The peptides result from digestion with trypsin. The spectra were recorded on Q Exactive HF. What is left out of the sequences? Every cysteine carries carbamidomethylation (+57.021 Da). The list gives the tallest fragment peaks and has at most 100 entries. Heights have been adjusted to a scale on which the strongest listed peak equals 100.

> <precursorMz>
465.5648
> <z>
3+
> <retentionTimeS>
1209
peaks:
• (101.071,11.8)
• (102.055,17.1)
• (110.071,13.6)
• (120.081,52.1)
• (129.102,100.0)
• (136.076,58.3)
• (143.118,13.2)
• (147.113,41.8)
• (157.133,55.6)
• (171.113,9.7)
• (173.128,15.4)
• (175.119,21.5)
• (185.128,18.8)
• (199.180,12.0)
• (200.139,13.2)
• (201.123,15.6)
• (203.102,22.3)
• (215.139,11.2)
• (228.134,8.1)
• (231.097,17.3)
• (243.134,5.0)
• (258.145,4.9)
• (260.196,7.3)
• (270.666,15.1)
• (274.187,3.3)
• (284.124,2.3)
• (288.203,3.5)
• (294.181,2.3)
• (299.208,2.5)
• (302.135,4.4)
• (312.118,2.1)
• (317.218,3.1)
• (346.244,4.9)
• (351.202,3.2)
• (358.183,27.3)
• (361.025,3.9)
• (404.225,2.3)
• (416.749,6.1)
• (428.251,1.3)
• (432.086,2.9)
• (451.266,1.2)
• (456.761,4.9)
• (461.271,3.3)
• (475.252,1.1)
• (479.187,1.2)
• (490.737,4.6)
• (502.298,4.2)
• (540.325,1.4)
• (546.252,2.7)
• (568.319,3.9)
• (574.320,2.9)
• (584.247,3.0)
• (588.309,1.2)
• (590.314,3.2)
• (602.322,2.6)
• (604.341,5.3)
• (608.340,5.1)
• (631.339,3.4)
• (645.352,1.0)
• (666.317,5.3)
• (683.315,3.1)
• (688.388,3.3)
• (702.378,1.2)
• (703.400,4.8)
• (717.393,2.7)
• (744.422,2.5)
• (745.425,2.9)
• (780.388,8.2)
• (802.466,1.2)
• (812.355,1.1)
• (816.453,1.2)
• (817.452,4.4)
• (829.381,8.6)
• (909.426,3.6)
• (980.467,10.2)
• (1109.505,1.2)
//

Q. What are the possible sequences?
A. ALTEAEGDFDKAK
Est. probability: 99%

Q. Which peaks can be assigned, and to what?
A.
| m/z | ion |
|---|---|
| 147.113 | y1 |
| 346.244 | y3 |
| 461.271 | y4 |
| 608.340 | y5 |
| 780.388 | y7 |
| 909.426 | y8 |
| 980.467 | y9 |
| 490.737 | y9^2 |
| 1109.505 | y10 |
| 185.128 | b2 |
| 129.102 | y1-H2O |
| 200.139 | y2-H2O |
| 201.123 | y2-NH3 |
| 546.252 | y10-H2O^2 |
| 157.133 | a2 |
| 284.124 | internal-TEA-H2O |
| 302.135 | internal-TEA |
| 102.055 | Imm-E |
| 120.081 | Imm-F |
Apparently also in the isolation window: SRNPIYSNNFGK [z=3] - y3 351.202, b3 358.183, b5 568.319, y6 666.317, y7 829.381